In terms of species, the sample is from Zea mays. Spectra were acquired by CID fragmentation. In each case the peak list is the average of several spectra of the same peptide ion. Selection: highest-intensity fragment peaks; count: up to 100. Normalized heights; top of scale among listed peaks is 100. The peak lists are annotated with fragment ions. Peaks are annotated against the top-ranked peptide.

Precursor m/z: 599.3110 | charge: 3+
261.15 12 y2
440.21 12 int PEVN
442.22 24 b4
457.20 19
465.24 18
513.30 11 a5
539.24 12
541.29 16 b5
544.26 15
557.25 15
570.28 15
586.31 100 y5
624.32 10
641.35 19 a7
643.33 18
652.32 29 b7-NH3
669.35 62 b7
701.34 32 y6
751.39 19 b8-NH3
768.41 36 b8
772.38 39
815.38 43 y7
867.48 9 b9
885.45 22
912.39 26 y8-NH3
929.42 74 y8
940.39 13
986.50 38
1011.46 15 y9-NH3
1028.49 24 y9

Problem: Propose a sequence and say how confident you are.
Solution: LVNDVGAVVNNDPEVNK
Match confidence: secure, 99%

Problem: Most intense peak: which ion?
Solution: It is y5 at m/z 586.31: the last 5 residues (PEVNK), charge 1+.